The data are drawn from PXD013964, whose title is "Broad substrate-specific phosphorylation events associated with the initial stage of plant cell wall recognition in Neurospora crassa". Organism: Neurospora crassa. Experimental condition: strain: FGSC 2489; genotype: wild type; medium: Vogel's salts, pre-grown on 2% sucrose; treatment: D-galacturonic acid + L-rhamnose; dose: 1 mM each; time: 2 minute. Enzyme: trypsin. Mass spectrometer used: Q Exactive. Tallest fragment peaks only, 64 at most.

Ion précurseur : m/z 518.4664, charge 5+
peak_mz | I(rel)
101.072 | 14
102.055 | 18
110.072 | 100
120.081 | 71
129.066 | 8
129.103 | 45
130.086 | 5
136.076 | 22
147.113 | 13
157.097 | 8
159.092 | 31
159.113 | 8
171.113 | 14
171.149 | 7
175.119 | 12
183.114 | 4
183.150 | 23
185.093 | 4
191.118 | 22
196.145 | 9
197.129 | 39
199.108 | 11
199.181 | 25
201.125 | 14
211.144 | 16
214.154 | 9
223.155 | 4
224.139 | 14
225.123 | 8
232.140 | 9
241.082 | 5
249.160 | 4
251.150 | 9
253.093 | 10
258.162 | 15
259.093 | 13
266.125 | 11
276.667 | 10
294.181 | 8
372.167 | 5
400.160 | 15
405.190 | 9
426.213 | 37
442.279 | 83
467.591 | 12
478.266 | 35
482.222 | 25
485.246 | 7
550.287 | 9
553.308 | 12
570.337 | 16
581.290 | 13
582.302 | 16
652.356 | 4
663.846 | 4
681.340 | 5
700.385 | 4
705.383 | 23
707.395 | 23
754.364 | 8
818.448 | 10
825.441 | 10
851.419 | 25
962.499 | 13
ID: QLEEVVFDHLHATAYQHQPLGR
Match probability: 0.60
Observed mass: 2587.296 Da
Fragment assignments: 110.07 is immonium H | 442.28 is y4 | 120.08 is immonium F | 482.22 is b4-H2O | 707.40 is y6 | 136.08 is immonium Y | 102.06 is immonium E | 570.34 is y5 | 400.16 is int(FDH) | 101.07 is a1 | 224.14 is b2-H2O | 581.29 is b5-H2O | 175.12 is y1 | 553.31 is y5-NH3 | 232.14 is y2 | 214.15 is a2 | 225.12 is b2-NH3 | 681.34 is b6-NH3